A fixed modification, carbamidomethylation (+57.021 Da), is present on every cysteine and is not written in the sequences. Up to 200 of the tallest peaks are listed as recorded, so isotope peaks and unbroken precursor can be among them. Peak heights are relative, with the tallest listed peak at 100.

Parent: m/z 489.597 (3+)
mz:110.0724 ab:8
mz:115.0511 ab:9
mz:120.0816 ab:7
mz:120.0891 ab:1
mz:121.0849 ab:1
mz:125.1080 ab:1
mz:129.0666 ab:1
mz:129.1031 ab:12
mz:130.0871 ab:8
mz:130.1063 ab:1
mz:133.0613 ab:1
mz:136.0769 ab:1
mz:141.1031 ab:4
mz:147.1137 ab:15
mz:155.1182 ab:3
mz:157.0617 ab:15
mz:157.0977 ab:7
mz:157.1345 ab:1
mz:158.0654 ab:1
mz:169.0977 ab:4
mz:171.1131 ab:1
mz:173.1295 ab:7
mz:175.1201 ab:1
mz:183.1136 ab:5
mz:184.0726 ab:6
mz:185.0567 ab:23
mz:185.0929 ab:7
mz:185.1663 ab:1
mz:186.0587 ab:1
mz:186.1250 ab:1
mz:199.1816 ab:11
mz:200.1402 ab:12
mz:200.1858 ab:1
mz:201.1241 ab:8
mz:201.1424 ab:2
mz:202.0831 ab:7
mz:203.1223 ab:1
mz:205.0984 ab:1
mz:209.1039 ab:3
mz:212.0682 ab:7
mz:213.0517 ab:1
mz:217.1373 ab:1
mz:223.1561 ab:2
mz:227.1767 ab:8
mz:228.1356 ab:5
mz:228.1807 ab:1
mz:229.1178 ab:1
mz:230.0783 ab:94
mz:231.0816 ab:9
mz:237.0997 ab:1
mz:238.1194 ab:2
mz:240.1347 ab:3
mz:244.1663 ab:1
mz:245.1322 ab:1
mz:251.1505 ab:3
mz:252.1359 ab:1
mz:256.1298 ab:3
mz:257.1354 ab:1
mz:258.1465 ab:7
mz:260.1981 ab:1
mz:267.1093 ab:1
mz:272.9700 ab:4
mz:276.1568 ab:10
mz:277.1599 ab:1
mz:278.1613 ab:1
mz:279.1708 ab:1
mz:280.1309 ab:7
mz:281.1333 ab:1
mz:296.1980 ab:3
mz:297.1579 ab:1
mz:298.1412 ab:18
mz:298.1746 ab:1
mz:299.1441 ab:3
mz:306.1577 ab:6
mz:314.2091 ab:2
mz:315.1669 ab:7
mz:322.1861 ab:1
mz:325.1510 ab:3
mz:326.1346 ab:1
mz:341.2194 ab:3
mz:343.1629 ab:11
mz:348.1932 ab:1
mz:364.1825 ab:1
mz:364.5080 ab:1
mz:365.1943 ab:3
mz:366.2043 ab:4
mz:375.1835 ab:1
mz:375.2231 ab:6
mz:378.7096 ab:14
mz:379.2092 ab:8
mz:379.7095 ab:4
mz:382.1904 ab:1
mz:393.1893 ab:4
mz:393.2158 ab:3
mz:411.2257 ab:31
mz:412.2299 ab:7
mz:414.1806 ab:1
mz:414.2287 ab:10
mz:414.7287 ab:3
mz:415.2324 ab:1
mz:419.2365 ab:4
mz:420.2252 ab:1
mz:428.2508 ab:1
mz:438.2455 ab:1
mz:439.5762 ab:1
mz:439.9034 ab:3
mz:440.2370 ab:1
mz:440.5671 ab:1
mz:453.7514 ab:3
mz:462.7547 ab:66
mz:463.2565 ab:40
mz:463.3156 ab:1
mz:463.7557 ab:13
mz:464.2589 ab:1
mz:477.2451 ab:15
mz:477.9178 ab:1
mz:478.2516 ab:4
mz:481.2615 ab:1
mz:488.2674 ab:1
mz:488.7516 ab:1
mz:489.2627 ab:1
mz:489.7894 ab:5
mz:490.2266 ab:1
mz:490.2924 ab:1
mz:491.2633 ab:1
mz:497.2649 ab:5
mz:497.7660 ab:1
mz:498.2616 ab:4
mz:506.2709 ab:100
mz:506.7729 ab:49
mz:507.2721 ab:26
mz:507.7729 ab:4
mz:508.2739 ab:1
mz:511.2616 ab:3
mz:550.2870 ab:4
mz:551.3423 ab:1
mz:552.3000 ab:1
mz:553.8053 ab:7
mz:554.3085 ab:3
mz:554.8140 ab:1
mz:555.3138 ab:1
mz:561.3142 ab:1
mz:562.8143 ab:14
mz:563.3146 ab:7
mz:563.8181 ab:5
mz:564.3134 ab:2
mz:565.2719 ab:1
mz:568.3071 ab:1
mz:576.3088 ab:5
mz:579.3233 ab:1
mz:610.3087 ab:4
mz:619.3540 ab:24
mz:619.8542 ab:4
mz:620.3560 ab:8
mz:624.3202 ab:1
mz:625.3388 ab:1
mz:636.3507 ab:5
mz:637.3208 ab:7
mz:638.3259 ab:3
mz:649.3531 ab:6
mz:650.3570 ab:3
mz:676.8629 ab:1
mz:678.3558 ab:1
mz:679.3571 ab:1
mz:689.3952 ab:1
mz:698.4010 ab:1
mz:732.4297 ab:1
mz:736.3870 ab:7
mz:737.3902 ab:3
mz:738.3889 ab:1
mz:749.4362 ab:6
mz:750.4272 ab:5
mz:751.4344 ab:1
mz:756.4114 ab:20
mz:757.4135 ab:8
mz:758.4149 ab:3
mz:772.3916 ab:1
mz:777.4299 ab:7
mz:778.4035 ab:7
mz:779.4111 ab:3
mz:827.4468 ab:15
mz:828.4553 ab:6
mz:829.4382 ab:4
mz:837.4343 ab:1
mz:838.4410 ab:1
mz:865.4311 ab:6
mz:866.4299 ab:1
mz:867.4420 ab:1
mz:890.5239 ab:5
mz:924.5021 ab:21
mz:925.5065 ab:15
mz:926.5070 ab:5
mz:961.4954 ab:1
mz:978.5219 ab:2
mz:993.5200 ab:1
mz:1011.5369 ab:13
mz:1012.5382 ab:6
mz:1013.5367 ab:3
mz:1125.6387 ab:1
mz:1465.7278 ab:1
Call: NN[+0.9840]LLSPAHIMVEK
Conf.: 80%
Other possibilities: N[+0.9840]NLLSPAHIMVEK, 20%
The doubt is over which residue is modified.
Protein match: RCC1 and BTB domain-containing protein 1 (RCBTB1, Q8NDN9); Residues: 271-283; Protein's organism: Homo sapiens; Neutral mass: 1465.769 Da
Interpreted peaks, assuming the first: 147.1137 y(1); 276.1568 y(2); 375.2231 y(3); 506.2709 y(4); 619.3540 y(5); 756.4114 y(6); 378.7096 y(6)++; 827.4468 y(7); 414.2287 y(7)++; 924.5021 y(8); 462.7547 y(8)++; 1011.5369 y(9); 562.8143 y(10)++; 676.8629 y(12)++; 230.0783 b(2); 343.1629 b(3); 481.2615 b(9)++; 129.1031 y(1)-H2O; 130.0871 y(1)-NH3; 258.1465 y(2)-H2O; 453.7514 y(8)-H2O++; 993.5200 y(9)-H2O; 497.2649 y(9)-H2O++; 553.8053 y(10)-H2O++; 212.0682 b(2)-H2O; 213.0517 b(2)-NH3; 325.1510 b(3)-H2O; 326.1346 b(3)-NH3; 202.0831 a(2); 315.1669 a(3); 141.1031 int(PA-CO); 157.0977 int(SP-CO); 169.0977 int(PA); 173.1295 int(LS-CO); 183.1136 int(LS-H2O); 185.0929 int(SP); 199.1816 int(LL-CO); 201.1241 int(LS); 209.1039 int(AH); 217.1373 int(IM-CO); 223.1561 int(HI-CO); 227.1767 int(LL); 229.1178 int(N[+0.9840]L); 238.1194 int(SPA-H2O); 245.1322 int(IM); 251.1505 int(HI); 256.1298 int(SPA); 296.1980 int(LLS-H2O); 306.1577 int(PAH); 314.2091 int(LLS); 382.1904 int(HIM); 393.1893 int(SPAH); 550.2870 int(PAHIM); 649.3531 int(PAHIMV); 110.0724 imm. H; 130.1063 y(1)-H2O isotope; 200.1858 int(LL-CO) isotope; 228.1807 int(LL) isotope; 231.0816 b(2) isotope; 257.1354 int(SPA) isotope; 277.1599 y(2) isotope; 379.2092 y(6)++ isotope; 379.7095 y(6)++ 2nd isotope; 414.7287 y(7)++ isotope; 415.2324 y(7)++ 2nd isotope; 463.2565 y(8)++ isotope; 463.7557 y(8)++ 2nd isotope; 464.2589 y(8)++ 3rd isotope; 497.7660 y(9)-H2O++ isotope; 507.2721 y(4) isotope; 508.2739 y(4) 2nd isotope; 554.3085 y(10)-H2O++ isotope; 554.8140 y(10)-H2O++ 2nd isotope; 555.3138 y(10)-H2O++ 3rd isotope; 563.3146 y(10)++ isotope; 563.8181 y(10)++ 2nd isotope; 620.3560 y(5) isotope; 650.3570 int(PAHIMV) isotope; 757.4135 y(6) isotope; 758.4149 y(6) 2nd isotope; 828.4553 y(7) isotope; 925.5065 y(8) isotope; 926.5070 y(8) 2nd isotope; 1012.5382 y(9) isotope; 1013.5367 y(9) 2nd isotope

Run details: The sample is from Homo sapiens. Digest: trypsin. Ion dissociation was performed by HCD.